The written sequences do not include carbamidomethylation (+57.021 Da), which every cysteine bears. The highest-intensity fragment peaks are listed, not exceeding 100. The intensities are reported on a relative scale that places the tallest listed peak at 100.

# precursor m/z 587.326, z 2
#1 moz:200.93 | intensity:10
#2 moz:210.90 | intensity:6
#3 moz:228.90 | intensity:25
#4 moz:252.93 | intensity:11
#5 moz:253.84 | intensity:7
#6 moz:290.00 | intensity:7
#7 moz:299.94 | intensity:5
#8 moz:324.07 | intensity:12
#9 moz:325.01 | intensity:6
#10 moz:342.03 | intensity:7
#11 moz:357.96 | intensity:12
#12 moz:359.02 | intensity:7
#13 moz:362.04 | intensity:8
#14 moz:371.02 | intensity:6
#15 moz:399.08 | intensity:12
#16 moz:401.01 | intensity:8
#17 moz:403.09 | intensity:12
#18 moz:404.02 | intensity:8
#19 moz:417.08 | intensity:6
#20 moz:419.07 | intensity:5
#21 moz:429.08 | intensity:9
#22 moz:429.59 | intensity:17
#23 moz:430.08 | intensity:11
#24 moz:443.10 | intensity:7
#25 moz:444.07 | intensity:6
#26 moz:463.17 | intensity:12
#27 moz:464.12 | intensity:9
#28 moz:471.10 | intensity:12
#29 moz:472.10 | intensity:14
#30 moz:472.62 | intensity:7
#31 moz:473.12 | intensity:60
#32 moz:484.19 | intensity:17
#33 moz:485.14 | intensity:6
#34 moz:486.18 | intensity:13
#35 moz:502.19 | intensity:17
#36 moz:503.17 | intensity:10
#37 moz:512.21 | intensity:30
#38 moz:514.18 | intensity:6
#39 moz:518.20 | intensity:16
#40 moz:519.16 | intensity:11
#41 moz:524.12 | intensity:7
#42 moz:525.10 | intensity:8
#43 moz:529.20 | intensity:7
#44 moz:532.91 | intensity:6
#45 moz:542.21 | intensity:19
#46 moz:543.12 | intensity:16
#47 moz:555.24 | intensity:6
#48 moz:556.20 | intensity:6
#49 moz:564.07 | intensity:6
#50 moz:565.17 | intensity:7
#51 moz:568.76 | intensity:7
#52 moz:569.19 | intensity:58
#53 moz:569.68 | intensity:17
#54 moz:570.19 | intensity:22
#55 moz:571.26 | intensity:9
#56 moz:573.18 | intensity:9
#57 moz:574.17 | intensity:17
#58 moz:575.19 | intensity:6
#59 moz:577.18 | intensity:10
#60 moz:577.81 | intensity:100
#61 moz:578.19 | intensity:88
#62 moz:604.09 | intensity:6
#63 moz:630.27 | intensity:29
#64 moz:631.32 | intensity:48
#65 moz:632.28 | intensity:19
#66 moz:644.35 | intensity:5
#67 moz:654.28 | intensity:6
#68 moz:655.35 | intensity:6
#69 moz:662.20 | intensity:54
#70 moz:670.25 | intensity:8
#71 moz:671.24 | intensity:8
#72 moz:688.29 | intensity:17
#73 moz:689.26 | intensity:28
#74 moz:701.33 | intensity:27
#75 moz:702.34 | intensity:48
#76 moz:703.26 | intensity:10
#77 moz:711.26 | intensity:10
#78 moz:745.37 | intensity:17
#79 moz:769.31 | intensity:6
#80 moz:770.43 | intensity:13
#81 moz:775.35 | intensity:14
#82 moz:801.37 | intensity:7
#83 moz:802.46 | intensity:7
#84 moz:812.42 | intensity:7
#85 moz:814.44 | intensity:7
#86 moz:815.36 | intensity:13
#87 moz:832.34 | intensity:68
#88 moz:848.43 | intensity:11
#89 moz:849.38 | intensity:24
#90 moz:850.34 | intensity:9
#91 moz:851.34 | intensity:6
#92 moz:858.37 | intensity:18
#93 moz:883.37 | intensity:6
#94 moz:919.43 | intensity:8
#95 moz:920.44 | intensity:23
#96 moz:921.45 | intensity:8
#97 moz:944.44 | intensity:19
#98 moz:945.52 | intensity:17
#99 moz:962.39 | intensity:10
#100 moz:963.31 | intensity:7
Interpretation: DLIGLAQTGTGK
Assignment confidence: high
PTMs: none; Formula: C50H88N14O18; Backbone bonds with an ion: 6 of 11
Interpreted peaks: 362.04: y4 | 463.17: y5 | 662.20: y7 | 775.35: y8 | 832.34: y9 | 473.12: y10(2+) | 228.90: b2 | 342.03: b3 | 399.08: b4 | 512.21: b5 | 711.26: b7 | 812.42: b8 | 573.18: y6-H2O | 574.17: y6-NH3 | 644.35: y7-H2O | 814.44: y9-H2O | 815.36: y9-NH3 | 210.90: b2-H2O | 324.07: b3-H2O | 565.17: b6-H2O | 200.93: a2 | 484.19: a5 | 578.19: precursor-H2O(2+) | 575.19: y6-NH3 13C

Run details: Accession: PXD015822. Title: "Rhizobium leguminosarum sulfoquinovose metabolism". Sample from Rhizobium cf. leguminosarum. The sample: material: whole cell lysate; treatment: sulfoquinovose. Digest: trypsin. Instrument used: LTQ Orbitrap Elite. Fragmentation used: CID. The fragment scans are low resolution (about ±0.5 m/z).